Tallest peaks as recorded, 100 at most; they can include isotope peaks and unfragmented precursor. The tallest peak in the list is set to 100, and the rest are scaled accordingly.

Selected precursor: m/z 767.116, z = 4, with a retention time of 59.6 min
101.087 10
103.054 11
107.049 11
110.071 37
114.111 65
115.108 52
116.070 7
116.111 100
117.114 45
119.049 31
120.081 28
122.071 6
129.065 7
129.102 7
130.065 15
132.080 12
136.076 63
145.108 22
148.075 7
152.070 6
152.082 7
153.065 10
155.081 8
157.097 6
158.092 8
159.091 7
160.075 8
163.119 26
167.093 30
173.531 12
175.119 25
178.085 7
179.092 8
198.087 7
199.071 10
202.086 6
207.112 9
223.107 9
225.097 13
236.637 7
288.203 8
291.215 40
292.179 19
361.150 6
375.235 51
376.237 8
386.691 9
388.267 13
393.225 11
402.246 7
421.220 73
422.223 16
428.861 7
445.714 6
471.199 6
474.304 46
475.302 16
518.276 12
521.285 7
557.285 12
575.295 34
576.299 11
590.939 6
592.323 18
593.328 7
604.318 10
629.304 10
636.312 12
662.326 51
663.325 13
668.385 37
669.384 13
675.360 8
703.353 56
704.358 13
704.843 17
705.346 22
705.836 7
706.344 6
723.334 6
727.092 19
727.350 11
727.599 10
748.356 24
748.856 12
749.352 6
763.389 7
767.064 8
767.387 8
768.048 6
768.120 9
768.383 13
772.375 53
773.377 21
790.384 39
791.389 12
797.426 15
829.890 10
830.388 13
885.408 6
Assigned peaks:
imm. H	110.07
reporter	114.11
reporter	115.11
reporter	116.11
reporter	117.11
imm. F	120.08
internal-AG	129.07
internal-GV-CO	129.10
imm. Y	136.08
intact tag	145.11
internal-PG	155.08
internal-GV	157.10
y1-NH3	158.09
y1	175.12
internal-SH	225.10
y2	288.20
b1	292.18
y3	375.24
y3 M+1	376.24
a2	393.23
b2	421.22
b2 M+1	422.22
y4	474.30
b3	518.28
b4-H2O	557.29
b4	575.30
b4 M+1	576.30
y15+++	629.30
y10++	636.31
y16+++	662.33
y5	668.39
y5 M+1	669.38
a5	675.36
b5	703.35
b5 M+1	704.36
y11++	704.84
y11++ M+1	705.35
y12++	748.36
y12++ M+1	748.86
y12++ M+2	749.35
b6-H2O	772.38
b6-H2O M+1	773.38
b6	790.38
b6 M+1	791.39
y6	797.43
y13++	829.89
y13++ M+1	830.39
y14-NH3++	885.41
Match: [iTRAQ4plex]-FEPGQSYAGVVQYSHSQMQEH[Carbamidomethyl]VSLR (prob. 90%)
Share of listed intensity explained: 69%; Backbone bonds with an ion: 18 of 24; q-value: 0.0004; Protein: Collagen alpha-1(VI) chain (COL6A1, P12109); Protein positions: 653-677; Precursor neutral mass: 3064.435 Da; Residues the ladder does not order: Y7-G9, V11-Q12, S16-Q19

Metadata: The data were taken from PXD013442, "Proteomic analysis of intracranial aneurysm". Sample: Homo sapiens. Conditions of this sample: material: brain vessel tissue; groups in itraq mix: control and three intracranial aneurysm subgroups (pooled). Digestion protease: trypsin. The peptide ions were fragmented by HCD; the mass spectrometer was LTQ Orbitrap.